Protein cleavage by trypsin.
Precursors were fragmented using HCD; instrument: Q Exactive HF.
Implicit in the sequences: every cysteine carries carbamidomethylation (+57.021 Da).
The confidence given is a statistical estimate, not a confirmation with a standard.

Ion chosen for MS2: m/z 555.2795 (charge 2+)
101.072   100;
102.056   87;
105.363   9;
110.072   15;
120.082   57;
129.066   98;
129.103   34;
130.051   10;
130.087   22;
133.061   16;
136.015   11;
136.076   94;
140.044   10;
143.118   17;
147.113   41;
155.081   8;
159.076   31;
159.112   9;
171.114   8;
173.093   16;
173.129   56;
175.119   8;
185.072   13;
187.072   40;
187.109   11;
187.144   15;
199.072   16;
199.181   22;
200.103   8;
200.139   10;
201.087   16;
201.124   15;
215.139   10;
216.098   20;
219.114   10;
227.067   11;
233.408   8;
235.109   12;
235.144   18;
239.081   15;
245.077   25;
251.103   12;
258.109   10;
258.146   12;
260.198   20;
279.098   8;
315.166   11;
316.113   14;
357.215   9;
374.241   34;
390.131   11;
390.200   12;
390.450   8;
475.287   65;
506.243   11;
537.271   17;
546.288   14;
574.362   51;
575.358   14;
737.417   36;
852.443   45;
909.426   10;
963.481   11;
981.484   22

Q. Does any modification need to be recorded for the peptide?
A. No, nothing to report.

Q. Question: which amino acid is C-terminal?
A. Lysine, i.e. K.

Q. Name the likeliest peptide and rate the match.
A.
  GAEDYVTNLK (confidence 0.99)

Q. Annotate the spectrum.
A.
m/z 101.072: a2
m/z 129.066: b2
m/z 136.076: Y immonium
m/z 102.056: E immonium
m/z 475.287: y4
m/z 173.129: internal-VT-28
m/z 574.362: y5
m/z 852.443: y7
m/z 147.113: y1
m/z 737.417: y6
m/z 129.103: y1-18
m/z 374.241: y3
m/z 245.077: internal-ED
m/z 130.087: y1-17
m/z 981.484: y8
m/z 216.098: internal-TN
m/z 260.198: y2
m/z 173.093: internal-AE-28
m/z 201.087: internal-AE
m/z 201.124: internal-VT
m/z 316.113: internal-AED
m/z 251.103: internal-DY-28
m/z 963.481: y8-18
m/z 315.166: internal-VTN
m/z 227.067: internal-ED-18
m/z 258.109: b3
m/z 357.215: y3-17
m/z 279.098: internal-DY

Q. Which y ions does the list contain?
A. y1, y2, y3, y4, y5, y6, y7 and y8.

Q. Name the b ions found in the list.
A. b2 and b3.

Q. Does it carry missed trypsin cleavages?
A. No, none.